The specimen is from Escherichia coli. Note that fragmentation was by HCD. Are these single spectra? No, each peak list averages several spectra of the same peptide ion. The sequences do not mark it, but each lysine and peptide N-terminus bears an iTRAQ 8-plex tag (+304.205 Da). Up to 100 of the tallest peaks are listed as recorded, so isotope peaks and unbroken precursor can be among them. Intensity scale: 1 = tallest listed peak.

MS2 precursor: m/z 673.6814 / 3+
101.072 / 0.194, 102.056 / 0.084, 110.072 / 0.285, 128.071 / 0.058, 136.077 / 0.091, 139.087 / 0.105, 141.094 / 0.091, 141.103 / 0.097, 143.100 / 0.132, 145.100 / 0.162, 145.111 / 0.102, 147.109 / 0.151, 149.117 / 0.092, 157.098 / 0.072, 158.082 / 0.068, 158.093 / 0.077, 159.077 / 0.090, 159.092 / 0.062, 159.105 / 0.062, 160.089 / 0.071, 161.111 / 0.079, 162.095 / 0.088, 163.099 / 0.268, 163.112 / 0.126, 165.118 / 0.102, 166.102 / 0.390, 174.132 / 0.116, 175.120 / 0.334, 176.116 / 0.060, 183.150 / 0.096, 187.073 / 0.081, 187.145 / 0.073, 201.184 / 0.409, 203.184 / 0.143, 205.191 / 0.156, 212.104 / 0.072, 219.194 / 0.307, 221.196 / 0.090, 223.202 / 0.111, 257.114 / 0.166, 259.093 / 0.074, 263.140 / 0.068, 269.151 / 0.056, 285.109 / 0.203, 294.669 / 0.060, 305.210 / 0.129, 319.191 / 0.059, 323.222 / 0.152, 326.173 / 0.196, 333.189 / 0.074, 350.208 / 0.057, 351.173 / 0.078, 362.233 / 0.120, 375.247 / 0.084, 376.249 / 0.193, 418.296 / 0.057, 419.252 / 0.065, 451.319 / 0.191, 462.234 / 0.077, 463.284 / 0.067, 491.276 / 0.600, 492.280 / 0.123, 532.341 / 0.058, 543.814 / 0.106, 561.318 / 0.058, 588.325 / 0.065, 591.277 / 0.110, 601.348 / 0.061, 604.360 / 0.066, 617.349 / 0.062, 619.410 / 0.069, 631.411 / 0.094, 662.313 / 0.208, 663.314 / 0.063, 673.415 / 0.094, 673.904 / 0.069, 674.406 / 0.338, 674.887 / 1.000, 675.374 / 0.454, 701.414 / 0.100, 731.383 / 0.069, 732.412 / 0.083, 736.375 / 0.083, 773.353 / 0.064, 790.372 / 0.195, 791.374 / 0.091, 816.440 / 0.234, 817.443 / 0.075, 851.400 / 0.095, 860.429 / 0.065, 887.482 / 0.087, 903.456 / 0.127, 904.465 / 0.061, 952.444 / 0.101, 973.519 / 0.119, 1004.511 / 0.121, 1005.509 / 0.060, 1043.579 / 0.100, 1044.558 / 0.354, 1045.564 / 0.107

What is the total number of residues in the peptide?
16 residues long.

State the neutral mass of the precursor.
It is 2018.022 Da, since (m/z − 1.00728) × 3 gives that value.

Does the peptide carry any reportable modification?
No, there is none to report.

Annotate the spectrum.
y1	175.120
y3	333.189
y4	462.234
y5	591.277
y6	662.313
y7	790.372
y8	903.456
y9	1004.511
b1	362.233
b2	491.276
b3	588.325
b4	701.414
b5	816.440
b6	887.482
y1-NH3	158.093
y7-NH3	773.353
a2	463.284
a4	673.415
int. PID	326.173
imm Q	101.072
imm E	102.056
whole tag	305.210
b2 M+1	492.280
y6 M+1	663.314
y7 M+1	791.374
b5 M+1	817.443
y8 M+1	904.465
y9 M+1	1005.509

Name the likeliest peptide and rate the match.
GEPIDAQTLQAEESAR [very high, 99%]

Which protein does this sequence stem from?
Adenine deaminase (ade, P31441), residues 361 to 376.

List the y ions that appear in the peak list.
y1, y3, y4, y5, y6, y7, y8 and y9.

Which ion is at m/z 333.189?
It is y3 at m/z 333.189: the last 3 residues (SAR), charge 1+.

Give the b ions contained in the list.
b1, b2, b3, b4, b5 and b6.